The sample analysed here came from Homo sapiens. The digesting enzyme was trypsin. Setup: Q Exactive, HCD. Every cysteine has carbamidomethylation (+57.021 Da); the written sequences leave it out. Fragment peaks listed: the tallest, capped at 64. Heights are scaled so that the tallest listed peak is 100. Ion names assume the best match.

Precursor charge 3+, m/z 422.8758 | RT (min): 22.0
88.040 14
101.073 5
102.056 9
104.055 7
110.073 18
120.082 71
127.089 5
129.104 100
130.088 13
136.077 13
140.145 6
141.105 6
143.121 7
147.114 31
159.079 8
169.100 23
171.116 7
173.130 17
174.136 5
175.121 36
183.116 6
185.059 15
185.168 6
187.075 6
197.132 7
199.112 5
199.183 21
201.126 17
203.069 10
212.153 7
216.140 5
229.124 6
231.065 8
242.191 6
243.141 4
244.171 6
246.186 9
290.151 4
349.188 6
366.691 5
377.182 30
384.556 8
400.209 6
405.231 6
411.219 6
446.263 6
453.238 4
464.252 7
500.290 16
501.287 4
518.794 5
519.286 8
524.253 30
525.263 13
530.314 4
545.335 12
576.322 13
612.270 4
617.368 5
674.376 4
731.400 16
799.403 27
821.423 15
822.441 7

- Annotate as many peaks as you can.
  175.121  y1 +R
290.151  y2 +D
377.182  y3 +S
524.253  y4 +F
821.423  y7 +PSL
411.219  y7++
231.065  b2 +DD
612.270  b6-H2O
88.040  a1
203.069  a2
120.082  imm. F

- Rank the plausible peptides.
  DDSKPSLFSDR
Conf.: 99%